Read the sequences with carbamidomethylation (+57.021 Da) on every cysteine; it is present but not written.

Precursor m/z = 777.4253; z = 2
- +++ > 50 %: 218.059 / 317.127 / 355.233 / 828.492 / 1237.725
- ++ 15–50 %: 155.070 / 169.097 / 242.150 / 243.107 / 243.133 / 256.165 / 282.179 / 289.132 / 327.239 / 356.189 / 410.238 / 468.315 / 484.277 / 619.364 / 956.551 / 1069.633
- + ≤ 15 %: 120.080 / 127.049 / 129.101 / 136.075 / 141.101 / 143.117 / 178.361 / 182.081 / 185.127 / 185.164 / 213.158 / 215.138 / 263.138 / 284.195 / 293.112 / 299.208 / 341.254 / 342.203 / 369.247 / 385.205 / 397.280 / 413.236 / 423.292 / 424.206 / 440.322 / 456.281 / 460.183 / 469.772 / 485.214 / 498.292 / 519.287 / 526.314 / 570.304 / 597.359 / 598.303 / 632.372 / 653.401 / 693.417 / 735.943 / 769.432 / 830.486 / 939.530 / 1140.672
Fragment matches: y5 = 519.287, y6 = 632.372, y8 = 828.492, y9 = 956.551, y10 = 1069.633, y11 = 1140.672, y12 = 1237.725, y12++ = 619.364, b2 = 218.059, b3 = 317.127, b5 = 485.214, b6 = 598.303, y9-NH3 = 939.530, y9-H2O++ = 469.772, y10-H2O++ = 526.314, a3 = 289.132, a6 = 570.304, int(PA-CO) = 141.101, int(PA) = 169.097, int(AI) = 185.127, int(VL-CO) = 185.164, int(VL) = 213.158, int(IQ) = 242.150, int(PAI) = 282.179, int(PAIQ) = 410.238
ID: CGVPAIQPVLSGLSR
Confidence in the match: 0.99
Elemental formula: C67H116N20O20S
Calculated monoisotopic mass: 1552.8395 Da
Explained intensity: 57%
Bonds covered: 8 of 14
Taxon: Bos taurus
Observed mass: 1552.836 Da
Specificity: one end was not made by the enzyme

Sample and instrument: Source species: Homo sapiens. The sample: material: sperm; extract: acid-extracted protamines, gel bands of protamine 1 and 2. Proteolysis: chymotrypsin. The spectra were recorded on Orbitrap Fusion Lumos.